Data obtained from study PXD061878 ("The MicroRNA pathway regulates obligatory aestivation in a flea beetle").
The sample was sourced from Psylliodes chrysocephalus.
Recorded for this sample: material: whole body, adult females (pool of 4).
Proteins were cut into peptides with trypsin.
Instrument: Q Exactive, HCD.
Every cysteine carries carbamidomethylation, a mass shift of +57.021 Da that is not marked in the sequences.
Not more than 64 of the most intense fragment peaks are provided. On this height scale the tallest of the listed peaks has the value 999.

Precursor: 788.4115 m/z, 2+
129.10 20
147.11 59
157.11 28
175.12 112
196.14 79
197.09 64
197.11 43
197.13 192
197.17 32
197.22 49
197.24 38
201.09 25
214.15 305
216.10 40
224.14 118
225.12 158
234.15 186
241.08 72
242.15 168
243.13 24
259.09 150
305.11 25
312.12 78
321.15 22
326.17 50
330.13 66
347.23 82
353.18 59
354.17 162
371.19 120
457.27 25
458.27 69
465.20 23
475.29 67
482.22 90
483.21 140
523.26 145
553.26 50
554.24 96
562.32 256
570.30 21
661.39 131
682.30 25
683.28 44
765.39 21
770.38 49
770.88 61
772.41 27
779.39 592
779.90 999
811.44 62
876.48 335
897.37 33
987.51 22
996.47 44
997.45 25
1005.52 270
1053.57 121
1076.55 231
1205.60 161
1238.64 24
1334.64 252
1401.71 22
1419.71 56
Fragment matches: y_1 +R = 175.12 | y_4 +ANY = 523.26 | y_6 +LE = 765.39 | y_12 = 1419.71 | b_5 = 570.30 | b_7 +LQ = 811.44 | b_9 +LE = 1053.57 | b_11 +AN = 1238.64 | b_12 +Y = 1401.71 | y_1-H2O = 157.11 | y_2-NH3 = 321.15 | b_5-NH3 = 553.26 | precursor-NH3^2 = 779.90
Peptide matches:
* RENVALQLEANYR (0.90)
Elemental formula: C67H110N22O22; Calculated mass: 1574.8165 Da; Explained intensity: 23%; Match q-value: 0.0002; From protein: ATP synthase subunit b (PSYICH_LOCUS5346, A0A9P0CQM4); Taxon: Psylliodes chrysocephalus; Precursor neutral mass: 1574.808 Da; Order taken from the database: E2-A5, L6-Q7, L8-E9, A10-N11
Probable second peptide in the scan: QLEEAESQVSQLSK [z=2] - y_1 = 147.11 | y_2 = 234.15 | b_2 = 242.15 | y_3 = 347.23 | b_3 = 371.19 | y_4 = 475.29 | y_5 = 562.32 | y_6 = 661.39 | y_8 = 876.48 | y_9 = 1005.52 | y_10 = 1076.55 | y_11 = 1205.60 | y_12 = 1334.64